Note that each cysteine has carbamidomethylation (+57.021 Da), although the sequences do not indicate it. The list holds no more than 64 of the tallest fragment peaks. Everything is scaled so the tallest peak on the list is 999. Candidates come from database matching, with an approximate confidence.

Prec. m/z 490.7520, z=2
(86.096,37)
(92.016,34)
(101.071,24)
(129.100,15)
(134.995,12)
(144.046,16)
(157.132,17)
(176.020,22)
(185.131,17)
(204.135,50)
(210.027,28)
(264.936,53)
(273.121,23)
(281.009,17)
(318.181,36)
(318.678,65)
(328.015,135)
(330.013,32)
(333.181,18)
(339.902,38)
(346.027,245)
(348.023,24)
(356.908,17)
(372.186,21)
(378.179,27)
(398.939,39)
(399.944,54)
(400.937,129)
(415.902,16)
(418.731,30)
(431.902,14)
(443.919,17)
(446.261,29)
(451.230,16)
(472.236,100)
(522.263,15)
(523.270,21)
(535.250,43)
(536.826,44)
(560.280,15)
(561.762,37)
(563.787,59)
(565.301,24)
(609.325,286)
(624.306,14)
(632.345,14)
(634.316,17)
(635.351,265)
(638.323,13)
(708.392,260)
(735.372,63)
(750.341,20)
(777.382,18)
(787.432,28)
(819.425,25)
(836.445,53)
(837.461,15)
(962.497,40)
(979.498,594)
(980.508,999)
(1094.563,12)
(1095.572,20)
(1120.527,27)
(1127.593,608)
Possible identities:
- GSQVYIEGK - 0.90
Mods: none | Chemical formula: C43H69N11O15 | Error: -8.2 ppm | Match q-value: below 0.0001 | Observed mass: 979.489 Da
Interpreted peaks:
- 86.096: immonium L/I
- 101.071: immonium Q
- 204.135: y2
- 273.121: b3
- 333.181: y3
- 372.186: b4
- 418.731: y7 2+
- 446.261: y4
- 535.250: b5
- 609.325: y5
- 708.392: y6
- 777.382: b7
- 819.425: y7-NH3
- 836.445: y7
- 980.508: p

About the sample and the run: In terms of species, the sample is from Pseudomonas fluorescens. The sample: material: cells; medium: BHI broth; time: 24 h growth; extract: whole-cell lysate, tryptic digest. The enzyme used for digestion was trypsin. Measurements were performed with TripleTOF 6600 as the instrument.